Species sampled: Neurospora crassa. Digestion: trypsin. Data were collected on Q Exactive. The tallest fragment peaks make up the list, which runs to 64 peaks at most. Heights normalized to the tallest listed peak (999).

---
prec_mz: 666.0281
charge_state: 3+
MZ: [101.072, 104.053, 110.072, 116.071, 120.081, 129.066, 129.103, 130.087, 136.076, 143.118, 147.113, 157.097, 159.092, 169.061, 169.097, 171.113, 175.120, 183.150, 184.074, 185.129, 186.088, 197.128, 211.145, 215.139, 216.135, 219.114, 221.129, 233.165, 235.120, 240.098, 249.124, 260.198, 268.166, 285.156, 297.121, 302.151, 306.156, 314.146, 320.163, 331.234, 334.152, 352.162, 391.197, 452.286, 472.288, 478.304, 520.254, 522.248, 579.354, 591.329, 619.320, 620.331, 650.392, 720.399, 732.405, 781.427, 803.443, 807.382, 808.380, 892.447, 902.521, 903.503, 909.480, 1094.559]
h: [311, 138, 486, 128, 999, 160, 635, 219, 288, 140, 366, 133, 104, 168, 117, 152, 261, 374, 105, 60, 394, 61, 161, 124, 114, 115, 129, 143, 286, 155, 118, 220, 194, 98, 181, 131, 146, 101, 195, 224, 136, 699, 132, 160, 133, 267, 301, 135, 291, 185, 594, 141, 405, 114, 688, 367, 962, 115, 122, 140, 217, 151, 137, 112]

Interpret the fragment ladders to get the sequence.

The precursor appears at m/z 666.0281 with charge 3+; its neutral mass is 1995.062 Da.

The y series goes from the C-terminus, and its starting value is water plus a proton (19.018):
y1 147.113: +128.095 = K
y2 260.198: +113.085 = L/I
y3 331.234: +71.036 = A
y4 478.304: +147.070 = F
y5 579.354: +101.050 = T
y6 650.392: +71.038 = A
y7 781.427: +131.035 = M
y8 909.480: +128.053 = Q
y10 1094.559: +185.079 = a gap, perhaps A + N, or G + Q
Taking the last y ion from MH+ leaves 901.51 = a gap, left open

With a proton (1.007) as the starting point, the b ladder from the N-terminus reads:
b? 352.162: +351.155 = a gap, left open
b? 520.254: +168.092 = a gap, perhaps A + P
b? 619.320: +99.066 = V
b? 732.405: +113.085 = L/I
b? 803.443: +71.038 = A
b? 902.521: +99.078 = V

From these steps alone: [351.155][168.092]VLAV[185.079]QMATFALK. Each L may be isoleucine.

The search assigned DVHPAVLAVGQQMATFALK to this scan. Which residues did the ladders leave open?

351.155 Da is DVH, whose residues add up to 351.154.
168.092 Da is PA, whose residues add up to 168.090.
185.079 Da is GQ, whose residues add up to 185.080.
Peptide mass: 1995.061 Da (calculated).

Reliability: confident
Marked peaks: 147.11 [y1]; 260.20 [y2]; 331.23 [y3]; 478.30 [y4]; 579.35 [y5]; 650.39 [y6]; 781.43 [y7]; 909.48 [y8]; 1094.56 [y10]; 352.16 [b3]; 520.25 [b5]; 619.32 [b6]; 732.41 [b7]; 803.44 [b8]; 902.52 [b9]; 129.10 [y1-H2O]; 130.09 [y1-NH3]; 892.45 [y8-NH3]; 334.15 [b3-H2O]; 591.33 [a6]; 143.12 [int AV-CO]; 157.10 [int VG]; 169.10 [int PA]; 171.11 [int AV]; 185.13 [int LA]; 186.09 [int GQ]; 219.11 [int FA]; 221.13 [int TF-CO]; 235.12 [int HP]; 249.12 [int TF]; 268.17 [int PAV]; 285.16 [int VGQ]; 302.15 [int ATF-H2O]; 306.16 [int HPA]; 314.15 [int GQQ]; 320.16 [int ATF]; 391.20 [int ATFA]; 452.29 [int PAVLA]; 101.07 [imm. Q]; 104.05 [imm. M]; 110.07 [imm. H]; 120.08 [imm. F]